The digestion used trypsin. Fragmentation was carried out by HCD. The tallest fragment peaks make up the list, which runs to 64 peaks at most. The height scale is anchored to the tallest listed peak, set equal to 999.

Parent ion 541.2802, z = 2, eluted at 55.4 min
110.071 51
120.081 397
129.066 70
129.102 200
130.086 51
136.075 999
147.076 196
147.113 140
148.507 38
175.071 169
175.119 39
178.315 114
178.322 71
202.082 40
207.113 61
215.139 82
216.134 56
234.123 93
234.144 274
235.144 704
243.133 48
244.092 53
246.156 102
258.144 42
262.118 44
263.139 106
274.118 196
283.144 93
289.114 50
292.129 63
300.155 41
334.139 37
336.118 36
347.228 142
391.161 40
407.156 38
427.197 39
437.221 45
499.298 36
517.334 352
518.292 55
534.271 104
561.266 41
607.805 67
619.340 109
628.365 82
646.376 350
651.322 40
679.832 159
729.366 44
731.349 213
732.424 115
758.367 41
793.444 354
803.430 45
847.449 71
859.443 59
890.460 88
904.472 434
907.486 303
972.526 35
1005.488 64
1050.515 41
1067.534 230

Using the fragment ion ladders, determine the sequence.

Precursor m/z = 541.2802, charge = 2+, neutral mass = 1080.546 Da.

We read the y series from the C-terminus, starting from water plus a proton (19.018):
y1 147.113: +128.095 = K
y2 234.144: +87.031 = S
y3 347.228: +113.084 = L/I
y5 517.334: +170.106 = a gap that may be A + V, or G + L/I (this step gives no order)
y6 646.376: +129.042 = E
y7 793.444: +147.068 = F
y8 907.486: +114.042 = N
Taking the last y ion from MH+ leaves 174.07 = a mass that would fit S + S

b series, read from the N-terminus, starting from a proton (1.007):
b2 175.071: +174.064 = a mass that would fit S + S
b3 289.114: +114.043 = N

So far the sequence reads (174.064 Da)NFE(170.106 Da)LSK, with masses in place of the unread parts. Leu and Ile weigh the same, so both are written L.

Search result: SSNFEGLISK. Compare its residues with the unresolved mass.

The gap of 174.064 is SS, calculated 174.064.
The gap of 170.106 is GL, calculated 170.106.
The whole peptide comes to 1080.545 Da, against 1080.546 measured.

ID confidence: 0.99
Annotation: 147.113 is y1, 234.144 is y2, 347.228 is y3, 517.334 is y5, 646.376 is y6, 793.444 is y7, 907.486 is y8, 175.071 is b2, 289.114 is b3, 129.102 is y1-H2O, 130.086 is y1-NH3, 216.134 is y2-H2O, 628.365 is y6-H2O, 890.460 is y8-NH3, 147.076 is a2, 300.155 is EGL internal, 334.139 is FEG internal, 391.161 is NFE internal, 120.081 is immonium F
Probable second peptide in the scan: YVGSFYGDLTNKEK [z=3] - 263.139 is b2, 518.292 is y4, 619.340 is y5, 732.424 is y6, 847.449 is y7, 904.472 is y8, 1067.534 is y9